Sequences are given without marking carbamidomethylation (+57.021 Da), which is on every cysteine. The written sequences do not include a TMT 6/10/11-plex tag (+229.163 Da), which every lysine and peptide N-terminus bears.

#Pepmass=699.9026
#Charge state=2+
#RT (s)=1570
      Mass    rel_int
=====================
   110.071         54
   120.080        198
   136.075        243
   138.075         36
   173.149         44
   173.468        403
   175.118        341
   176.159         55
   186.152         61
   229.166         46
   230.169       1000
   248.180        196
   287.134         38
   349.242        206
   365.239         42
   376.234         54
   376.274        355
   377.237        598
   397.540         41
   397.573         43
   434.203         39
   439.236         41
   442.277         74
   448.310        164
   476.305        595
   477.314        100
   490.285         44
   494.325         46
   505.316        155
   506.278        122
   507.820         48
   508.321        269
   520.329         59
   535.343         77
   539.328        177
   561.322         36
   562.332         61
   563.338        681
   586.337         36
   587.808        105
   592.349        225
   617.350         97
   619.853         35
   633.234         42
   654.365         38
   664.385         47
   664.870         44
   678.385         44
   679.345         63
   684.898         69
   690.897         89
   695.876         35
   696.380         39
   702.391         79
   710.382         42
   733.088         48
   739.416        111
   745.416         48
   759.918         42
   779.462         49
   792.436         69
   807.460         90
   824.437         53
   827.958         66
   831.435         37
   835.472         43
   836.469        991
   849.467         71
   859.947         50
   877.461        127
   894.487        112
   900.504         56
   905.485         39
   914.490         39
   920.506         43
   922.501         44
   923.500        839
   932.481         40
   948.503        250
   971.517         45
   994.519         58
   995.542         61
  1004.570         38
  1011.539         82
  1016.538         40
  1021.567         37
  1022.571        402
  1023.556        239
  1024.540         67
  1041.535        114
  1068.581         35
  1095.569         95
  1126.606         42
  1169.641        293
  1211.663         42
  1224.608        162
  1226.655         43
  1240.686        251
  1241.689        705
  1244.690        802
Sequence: FVSPFSEK
ID confidence: 99%
Mods: only the fixed ones
Backbone bonds with an ion: 7 of 7
Species: Chaetomium thermophilum
Order not fixed by the main ion series: none
Ion assignments: Imm-F 120.080 | whole tag 230.169 | a1 349.242 | y1 376.274 | b1 377.237 | a2 448.310 | b2 476.305 | y2 505.316 | a3 535.343 | b3 563.338 | y3 592.349 | parent-H2O^2 690.897 | y4 739.416 | a5 779.462 | b5 807.460 | y5 836.469 | b6 894.487 | y6-H2O 905.485 | y6 923.500 | y7 1022.571
Probable co-eluting peptide: MVPTKPM[Oxidation]CVEAFTEYPPLGR (4+), giving y1 175.118 | y4 442.277 | y5 539.328 | y6 702.391 | y7 831.435 | y8 932.481

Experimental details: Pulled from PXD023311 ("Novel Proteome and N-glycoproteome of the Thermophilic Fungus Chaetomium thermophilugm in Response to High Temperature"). Sampled organism(s): Thermochaetoides thermophila. The sample: strain: CGMCC 3.17990; material: mycelium; medium: CCM medium; time: 3 days growth; temperature: 30, 50 and 55 °C mixed in one TMT set; fraction: 16. The peptides result from digestion with trypsin. Instrument and fragmentation method: Q Exactive Plus, HCD.